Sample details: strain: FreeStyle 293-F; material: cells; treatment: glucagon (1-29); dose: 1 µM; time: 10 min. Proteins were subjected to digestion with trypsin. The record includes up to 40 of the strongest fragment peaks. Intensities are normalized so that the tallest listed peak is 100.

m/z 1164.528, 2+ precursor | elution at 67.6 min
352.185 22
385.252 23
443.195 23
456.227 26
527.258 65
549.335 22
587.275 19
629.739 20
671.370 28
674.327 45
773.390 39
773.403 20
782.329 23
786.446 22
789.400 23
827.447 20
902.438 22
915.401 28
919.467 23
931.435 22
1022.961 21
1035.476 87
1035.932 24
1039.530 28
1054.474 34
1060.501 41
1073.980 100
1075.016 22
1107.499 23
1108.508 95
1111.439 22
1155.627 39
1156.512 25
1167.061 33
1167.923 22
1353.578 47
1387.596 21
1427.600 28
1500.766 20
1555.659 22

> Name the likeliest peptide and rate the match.
GGPPFAFVEFEDPRDAEDAVY
Conf.: 0.99

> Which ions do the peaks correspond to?
1073.980 b20²⁺, 1035.476 y9, 527.258 b6, 674.327 b7, 456.227 b5, 1107.499 y19²⁺, 782.329 y7, 352.185 y3, 902.438 b9, 1555.659 y13, 931.435 b17²⁺, 773.403 b8

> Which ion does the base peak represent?
The ion b20²⁺ gives the peak at m/z 1073.980; it corresponds to the first 20 residues (GGPPFAFVEFEDPRDAEDAV), charge 2+.

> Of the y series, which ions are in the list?
y3, y7, y9, y13 and y19.

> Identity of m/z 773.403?
Ion: b8. m/z: 773.403. Corresponds to the first 8 residues (GGPPFAFV), charge 1+.

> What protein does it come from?
Serine/arginine-rich splicing factor 1 (SRSF1, Q07955), residues 52 to 72.